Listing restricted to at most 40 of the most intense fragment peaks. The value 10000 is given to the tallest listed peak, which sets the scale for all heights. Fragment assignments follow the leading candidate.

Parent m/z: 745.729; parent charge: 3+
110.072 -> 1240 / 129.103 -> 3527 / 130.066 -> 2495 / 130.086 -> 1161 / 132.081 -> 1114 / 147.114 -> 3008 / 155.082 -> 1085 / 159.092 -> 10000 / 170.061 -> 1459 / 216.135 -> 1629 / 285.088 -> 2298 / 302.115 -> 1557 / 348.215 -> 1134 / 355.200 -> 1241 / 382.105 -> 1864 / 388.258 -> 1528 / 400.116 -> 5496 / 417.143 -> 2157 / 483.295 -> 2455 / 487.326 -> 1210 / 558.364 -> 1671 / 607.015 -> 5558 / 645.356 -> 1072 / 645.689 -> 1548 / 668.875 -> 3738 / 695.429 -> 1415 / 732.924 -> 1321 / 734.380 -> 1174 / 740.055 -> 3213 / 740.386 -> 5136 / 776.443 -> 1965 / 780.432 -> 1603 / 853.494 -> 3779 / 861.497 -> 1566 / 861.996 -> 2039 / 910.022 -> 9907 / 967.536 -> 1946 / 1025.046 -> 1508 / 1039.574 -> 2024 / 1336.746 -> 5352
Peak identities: 147.114: y1 +K; 388.258: y4 +GAL; 487.326: y5 +V; 558.364: y6 +A; 695.429: y7 +H; 348.215: y7(2+); 853.494: y9 +GT; 1039.574: y10 +W; 1336.746: y13 +PSL; 668.875: y13(2+); 732.924: y14(2+) +K; 776.443: y15(2+) +S; 861.497: y17(2+) +GL; 910.022: y18(2+) +P; 607.015: y18(3+); 967.536: y19(2+) +D; 645.356: y19(3+); 1025.046: y20(2+) +D; 302.115: b2 +WD; 417.143: b3 +D; 129.103: y1-18; 130.086: y1-17; 740.055: precursor-17(3+); 155.082: internal PG; 216.135: internal SK; 355.200: internal PGLS; 483.295: internal PGLSK; 110.072: H immonium; 159.092: W immonium; 645.689: y19(3+) 13C; 740.386: precursor-17(3+) 13C; 861.996: y17(2+) 13C
Candidate sequences:
* WDDPGLSKPSLWGTHAVGALK [almost certain, 99%]
Molecular formula: C103H155N27O29
Matched intensity: 83%

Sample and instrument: Species: Acididesulfobacillus acetoxydans. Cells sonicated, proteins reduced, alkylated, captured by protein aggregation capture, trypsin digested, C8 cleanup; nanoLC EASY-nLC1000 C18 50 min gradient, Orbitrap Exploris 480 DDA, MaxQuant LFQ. The sample: strain: DSM 29876; material: cells; medium: anoxic basal medium with glycerol and yeast extract; time: mid-exponential phase; treatment: nitrate as electron acceptor (20 mM nitrate). Digest: trypsin. Recorded with HCD fragmentation (instrument: Orbitrap Exploris 480).